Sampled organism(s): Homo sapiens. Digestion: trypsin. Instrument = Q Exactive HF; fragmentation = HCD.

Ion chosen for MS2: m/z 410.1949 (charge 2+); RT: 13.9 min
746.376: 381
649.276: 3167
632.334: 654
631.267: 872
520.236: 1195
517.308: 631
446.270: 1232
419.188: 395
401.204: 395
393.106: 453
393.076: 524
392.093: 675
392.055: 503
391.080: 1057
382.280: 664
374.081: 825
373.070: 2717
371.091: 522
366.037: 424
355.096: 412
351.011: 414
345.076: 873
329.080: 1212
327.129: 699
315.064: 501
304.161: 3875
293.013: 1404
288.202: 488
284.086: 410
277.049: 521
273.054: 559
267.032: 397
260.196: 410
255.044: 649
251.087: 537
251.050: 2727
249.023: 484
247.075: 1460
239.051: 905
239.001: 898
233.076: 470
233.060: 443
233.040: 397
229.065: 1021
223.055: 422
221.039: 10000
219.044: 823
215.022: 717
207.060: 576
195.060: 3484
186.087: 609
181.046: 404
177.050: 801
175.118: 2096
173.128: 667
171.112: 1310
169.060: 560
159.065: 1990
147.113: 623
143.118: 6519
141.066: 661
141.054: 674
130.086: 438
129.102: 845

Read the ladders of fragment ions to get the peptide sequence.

In neutral form, the 2+ precursor at m/z 410.1949 has a mass of 818.375 Da.

Take water plus a proton (19.018) as the start and read the y series from the C-terminus:
y1 175.118: +156.100 = R
y2 304.161: +129.043 = E
y3 419.188: +115.027 = D
y4 520.236: +101.048 = T
y5 649.276: +129.040 = E
Spacing between the final y ion and MH+: 170.11 = maybe A + V, or G + L/I; order not shown

Series: b; read from: N-terminus; start: a proton (1.007):
b2 171.112: +170.105 = maybe A + V, or G + L/I; order not shown
b4 401.204: +230.092 = maybe E + T, or M + V; order not shown
What remains between the final b ion and the whole peptide (MH+, less water)? 400.17 = an unresolved gap

Reading, N- to C-terminus: [gap 170.105]ETDER (unresolved stretches are given as masses).

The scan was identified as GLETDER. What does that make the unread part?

- GL: calculated 170.106, observed 170.105
Peptide mass: 818.377 Da (calculated).

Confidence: very high
Fragment matches: 143.118 a2, 171.112 b2, 175.118 y1, 304.161 y2, 401.204 b4, 419.188 y3, 520.236 y4, 631.267 y5-18, 649.276 y5